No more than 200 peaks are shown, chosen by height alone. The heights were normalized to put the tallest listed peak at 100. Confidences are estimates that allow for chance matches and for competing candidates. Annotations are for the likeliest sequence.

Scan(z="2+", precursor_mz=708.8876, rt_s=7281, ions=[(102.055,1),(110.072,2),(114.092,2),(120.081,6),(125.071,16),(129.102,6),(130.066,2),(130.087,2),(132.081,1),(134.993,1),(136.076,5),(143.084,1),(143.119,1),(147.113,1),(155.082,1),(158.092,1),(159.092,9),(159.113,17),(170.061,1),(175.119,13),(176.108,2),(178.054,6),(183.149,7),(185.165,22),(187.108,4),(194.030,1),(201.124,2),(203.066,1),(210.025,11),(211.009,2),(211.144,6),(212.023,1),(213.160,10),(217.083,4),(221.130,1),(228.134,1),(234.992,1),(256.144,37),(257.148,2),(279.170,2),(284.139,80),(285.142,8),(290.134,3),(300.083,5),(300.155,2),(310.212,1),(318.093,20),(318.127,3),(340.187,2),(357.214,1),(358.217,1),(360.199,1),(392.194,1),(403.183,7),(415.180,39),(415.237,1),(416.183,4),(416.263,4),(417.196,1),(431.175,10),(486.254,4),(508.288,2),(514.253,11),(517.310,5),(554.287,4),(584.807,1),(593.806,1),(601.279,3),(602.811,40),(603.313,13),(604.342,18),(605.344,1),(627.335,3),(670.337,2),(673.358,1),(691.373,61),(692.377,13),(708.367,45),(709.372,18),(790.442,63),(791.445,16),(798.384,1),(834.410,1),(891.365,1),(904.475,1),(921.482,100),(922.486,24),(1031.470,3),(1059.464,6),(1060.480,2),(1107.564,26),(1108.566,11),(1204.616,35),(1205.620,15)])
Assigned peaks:
- 175.12: y1
- 416.26: y4
- 517.31: y5
- 604.34: y6
- 691.37: y7
- 790.44: y8
- 921.48: y9
- 1107.56: y10
- 554.29: y10++
- 1204.62: y11
- 602.81: y11++
- 213.16: b2
- 310.21: b3
- 627.34: b5
- 158.09: y1-NH3
- 673.36: y7-H2O
- 593.81: y11-H2O++
- 185.17: a2
- 159.11: internal VS-CO
- 183.15: internal LP-CO
- 187.11: internal VS
- 211.14: internal LP
- 256.14: internal PW-CO
- 284.14: internal PW
- 290.13: internal WM-CO
- 318.13: internal WM
- 415.18: internal PWM
- 417.20: internal WMV
- 514.25: internal PWMV
- 601.28: internal PWMVS
- 159.09: Imm-W
- 257.15: internal PW-CO 13C
- 285.14: internal PW 13C
- 416.18: internal PWM 13C
- 603.31: y11++ 13C
- 605.34: y6 13C
- 692.38: y7 13C
- 791.45: y8 13C
- 922.49: y9 13C
- 1108.57: y10 13C
- 1205.62: y11 13C
Peptide matches: {"VLPWMVSSTGAIR": "firm"}
Mods: none
Explained intensity: 77%
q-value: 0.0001

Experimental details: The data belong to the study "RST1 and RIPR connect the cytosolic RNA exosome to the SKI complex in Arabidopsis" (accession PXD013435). Sampled organism(s): Arabidopsis thaliana. Flower buds lysed in Tris/NaCl/Triton buffer; anti-GFP (or anti-HA control) magnetic microbead IP on MACS columns; on-bead elution, trypsin digestion; nanoLC-MS/MS on EASY-nLC 1000 with Q Exactive Plus. Recorded for this sample: strain: Col-0; material: flower buds. Protease: trypsin.